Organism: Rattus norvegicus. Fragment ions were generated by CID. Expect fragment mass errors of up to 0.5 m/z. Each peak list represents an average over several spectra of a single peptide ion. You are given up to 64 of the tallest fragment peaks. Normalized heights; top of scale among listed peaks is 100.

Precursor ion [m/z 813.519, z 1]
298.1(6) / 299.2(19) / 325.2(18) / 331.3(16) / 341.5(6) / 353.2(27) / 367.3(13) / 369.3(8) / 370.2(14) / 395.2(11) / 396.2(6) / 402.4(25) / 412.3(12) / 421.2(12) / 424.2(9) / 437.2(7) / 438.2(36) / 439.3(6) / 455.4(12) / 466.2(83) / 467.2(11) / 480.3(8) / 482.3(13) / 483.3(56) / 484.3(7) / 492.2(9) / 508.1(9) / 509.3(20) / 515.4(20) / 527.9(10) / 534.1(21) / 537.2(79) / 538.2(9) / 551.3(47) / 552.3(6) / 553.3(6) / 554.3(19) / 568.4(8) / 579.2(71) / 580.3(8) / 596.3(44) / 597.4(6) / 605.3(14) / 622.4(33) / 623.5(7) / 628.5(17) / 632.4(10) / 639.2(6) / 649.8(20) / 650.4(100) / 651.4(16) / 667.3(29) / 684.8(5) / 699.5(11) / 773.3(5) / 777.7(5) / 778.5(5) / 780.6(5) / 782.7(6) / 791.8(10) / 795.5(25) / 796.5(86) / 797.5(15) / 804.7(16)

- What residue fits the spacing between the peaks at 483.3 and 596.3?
  The gap equals 113.0 and corresponds to leucine or isoleucine (L/I), which has a residue mass of 113.1.

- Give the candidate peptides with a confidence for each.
  NALLALAK (0.99)

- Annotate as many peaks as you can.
  y3 = 331.3, y4 = 402.4, y5 = 515.4, y6 = 628.5, y7 = 699.5, b3 = 299.2, b4 = 412.3, b5 = 483.3, b6 = 596.3, b7-NH3 = 650.4, precursor-H2O = 795.5, precursor-NH3 = 796.5, b5 M+1 = 484.3, b6 M+1 = 597.4, b7-NH3 M+1 = 651.4

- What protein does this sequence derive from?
  Annexin A1 (Anxa1, P07150), residues 178 to 185.

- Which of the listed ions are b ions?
  b3, b4, b5 and b6.